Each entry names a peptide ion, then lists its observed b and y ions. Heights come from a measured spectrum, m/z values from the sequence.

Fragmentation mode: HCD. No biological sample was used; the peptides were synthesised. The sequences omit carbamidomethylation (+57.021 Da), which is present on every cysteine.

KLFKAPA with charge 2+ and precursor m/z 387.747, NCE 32
187.108  1.00 y_2
242.186  0.04 b_2
258.145  0.24 y_3
343.223  0.02 b_6^2
386.240  0.08 y_4
389.255  0.14 b_3
517.350  0.03 b_4
533.308  0.14 y_5
588.387  0.05 b_5
646.392  0.05 y_6

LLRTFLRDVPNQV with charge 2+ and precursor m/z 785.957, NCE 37
118.086  0.14 y_1
227.175  0.09 b_2
246.145  0.15 y_2
383.277  0.16 b_3
450.793  0.11 b_7^2
457.241  0.34 y_4
508.306  1.00 b_8^2
556.309  0.18 y_5
557.840  0.15 b_9^2
663.388  0.12 b_11^2
672.873  0.11 y_11^2
727.417  0.21 b_12^2
744.477  0.11 b_6
1015.605  0.16 b_8
1087.589  0.12 y_9
1188.637  0.30 y_10

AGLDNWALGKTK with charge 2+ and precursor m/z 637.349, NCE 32
129.066  0.06 b_2
147.113  0.16 y_1
242.150  0.20 b_3
248.160  0.38 y_2
357.177  0.23 b_4
376.255  0.10 y_3
433.277  0.64 y_4
459.264  0.10 y_8^2
471.220  0.09 b_5
516.777  0.23 y_9^2
546.361  0.48 y_5
573.319  0.29 y_10^2
601.830  0.30 y_11^2
617.398  1.00 y_6
657.299  0.09 b_6
728.336  0.06 b_7
803.477  0.51 y_7
841.420  0.04 b_8
917.520  0.47 y_8
1026.537  0.03 b_10
1032.547  0.57 y_9
1127.584  0.05 b_11
1145.631  0.07 y_10
1202.653  0.03 y_11

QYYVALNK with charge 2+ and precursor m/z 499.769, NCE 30
147.113  0.21 y_1
261.156  0.55 y_2
272.676  0.01 y_5^2
292.129  0.09 b_2
354.208  0.04 y_6^2
374.240  0.27 y_3
445.277  1.00 y_4
455.193  0.06 b_3
544.345  0.56 y_5
707.409  0.57 y_6
852.425  0.01 b_7
870.472  0.10 y_7

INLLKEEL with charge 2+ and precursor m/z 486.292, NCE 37
132.102  0.41 y_1
228.134  1.00 b_2
341.218  0.37 b_3
390.187  0.05 y_3
518.282  0.54 y_4
631.366  0.21 y_5
744.450  0.08 y_6
858.493  0.06 y_7